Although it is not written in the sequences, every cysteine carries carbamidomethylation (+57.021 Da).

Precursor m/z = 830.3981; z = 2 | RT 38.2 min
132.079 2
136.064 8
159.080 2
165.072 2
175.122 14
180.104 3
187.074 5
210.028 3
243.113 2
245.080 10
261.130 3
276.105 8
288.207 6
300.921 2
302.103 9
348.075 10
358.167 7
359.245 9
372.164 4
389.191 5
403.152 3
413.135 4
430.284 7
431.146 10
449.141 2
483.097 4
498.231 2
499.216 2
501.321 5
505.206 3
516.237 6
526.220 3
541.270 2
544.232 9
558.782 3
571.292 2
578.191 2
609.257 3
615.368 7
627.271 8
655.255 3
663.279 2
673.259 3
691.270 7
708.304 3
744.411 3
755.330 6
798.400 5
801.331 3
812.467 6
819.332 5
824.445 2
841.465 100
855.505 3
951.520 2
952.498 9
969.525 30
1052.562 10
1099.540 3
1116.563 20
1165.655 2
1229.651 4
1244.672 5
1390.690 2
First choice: GEDELM(+15.99)QPENAAAIR
Certainty: confident
Mods: oxidation on M6; Molecular formula: C67H110N20O27S; Calculated monoisotopic mass: 1658.7570 Da; Explained intensity: 82%; Backbone bonds with an ion: 13 of 14; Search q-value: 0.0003; Neutral mass: 1658.782 Da
Matched peaks: 159.080 = a2, 175.122 = y1, 187.074 = b2, 245.080 = int ED, 261.130 = int LM(+15.99), 276.105 = int M(+15.99)Q, 288.207 = y2, 302.103 = b3, 358.167 = int DEL, 359.245 = y3, 389.191 = int LM(+15.99)Q, 403.152 = a4, 413.135 = b4-H2O, 430.284 = y4, 431.146 = b4, 501.321 = y5, 505.206 = int DELM(+15.99), 516.237 = a5, 526.220 = b5-H2O, 544.232 = b5, 558.782 = y10^2+, 615.368 = y6, 627.271 = b6-CH4SO, 663.279 = a6, 673.259 = b6-H2O, 691.270 = b6, 744.411 = y7, 755.330 = b7-CH4SO, 798.400 = parent-CH4SO^2+, 819.332 = b7, 824.445 = y8-NH3, 841.465 = y8, 951.520 = y9-H2O, 952.498 = y9-NH3, 969.525 = y9, 1052.562 = y10-CH4SO, 1099.540 = y10-NH3, 1116.563 = y10, 1165.655 = y11-CH4SO, 1229.651 = y11

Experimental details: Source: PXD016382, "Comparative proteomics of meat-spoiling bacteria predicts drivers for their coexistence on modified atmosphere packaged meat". Sample conditions: material: bacterial cells; medium: meat simulation medium; time: exponential growth phase. Enzymatic digestion was performed using trypsin. Precursors were fragmented using HCD; instrument: Q Exactive HF-X.